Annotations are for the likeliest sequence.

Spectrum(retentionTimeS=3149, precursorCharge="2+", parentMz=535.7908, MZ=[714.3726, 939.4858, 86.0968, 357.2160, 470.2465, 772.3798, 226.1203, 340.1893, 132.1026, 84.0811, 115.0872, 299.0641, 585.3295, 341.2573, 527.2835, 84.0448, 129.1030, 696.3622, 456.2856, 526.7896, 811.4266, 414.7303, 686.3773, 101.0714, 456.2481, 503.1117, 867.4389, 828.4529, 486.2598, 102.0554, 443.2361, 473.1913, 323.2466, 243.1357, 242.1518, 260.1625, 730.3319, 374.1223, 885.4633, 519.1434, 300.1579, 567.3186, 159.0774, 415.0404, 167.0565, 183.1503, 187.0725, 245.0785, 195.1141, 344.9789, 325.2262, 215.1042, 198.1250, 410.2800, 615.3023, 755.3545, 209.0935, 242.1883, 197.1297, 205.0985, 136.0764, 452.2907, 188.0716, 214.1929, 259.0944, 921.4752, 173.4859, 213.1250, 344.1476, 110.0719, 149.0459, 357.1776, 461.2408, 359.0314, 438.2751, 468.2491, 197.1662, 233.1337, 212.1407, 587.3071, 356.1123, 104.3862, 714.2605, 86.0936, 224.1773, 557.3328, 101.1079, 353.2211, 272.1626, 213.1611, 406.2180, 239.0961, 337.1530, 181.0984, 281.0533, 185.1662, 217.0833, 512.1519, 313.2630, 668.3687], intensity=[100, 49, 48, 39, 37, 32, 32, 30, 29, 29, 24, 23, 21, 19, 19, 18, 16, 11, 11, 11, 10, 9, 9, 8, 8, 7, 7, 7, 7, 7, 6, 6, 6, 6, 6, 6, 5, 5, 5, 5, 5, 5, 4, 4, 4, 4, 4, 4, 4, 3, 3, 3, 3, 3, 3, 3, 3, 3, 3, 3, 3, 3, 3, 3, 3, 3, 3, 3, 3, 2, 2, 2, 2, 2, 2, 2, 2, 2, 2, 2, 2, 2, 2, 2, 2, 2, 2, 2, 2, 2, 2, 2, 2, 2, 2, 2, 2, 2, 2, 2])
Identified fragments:
132.1026 y1
260.1625 y2
357.2160 y3
486.2598 y4
615.3023 y5
730.3319 y6
242.1883 b2
341.2573 b3
456.2856 b4
585.3295 b5
714.3726 b6
811.4266 b7
406.2180 b7(2+)
939.4858 b8
470.2465 b8(2+)
242.1518 y2-18
243.1357 y2-17
340.1893 y3-17
468.2491 y4-18
224.1773 b2-18
323.2466 b3-18
438.2751 b4-18
567.3186 b5-18
696.3622 b6-18
921.4752 b8-18
461.2408 b8-18(2+)
101.1079 a1
214.1929 a2
313.2630 a3
557.3328 a5
686.3773 a6
526.7896 parent-18(2+)
527.2835 parent-17(2+)
185.1662 internal-LV-28
198.1250 internal-PQ-28
213.1611 internal-LV
215.1042 internal-VD
217.0833 internal-DE-28
226.1203 internal-PQ
245.0785 internal-DE
259.0944 internal-EE
344.1476 internal-VDE
356.1123 internal-DEE-18
374.1223 internal-DEE
473.1913 internal-VDEE
84.0448 imm. E-18
84.0811 imm. K-17
86.0968 imm. L/I
101.0714 imm. Q
102.0554 imm. E
Peptide call: KLVDEEPQL
Estimated probability: 99%
PTMs: none
Chemical formula: C47H79N11O17
Intensity explained: 71%
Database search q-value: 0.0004
From protein: ATP-binding cassette sub-family F member 2 (ABCF2, Q9UG63)
Position in protein: 608-616
Species: Homo sapiens

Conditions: Source species: Homo sapiens. Experimental condition: run type: fraction series; strain: SK-N-MC expressing HLA-A*02:01; material: cells; health: Ewing sarcoma; treatment: interferon gamma; dose: 100 IU/mL; time: 24 h; extract: HLA class I peptides (bb7.2 immunoprecipitation); fraction: 6. No protease was used to prepare these peptides. How were the spectra acquired? On Orbitrap Fusion, using HCD.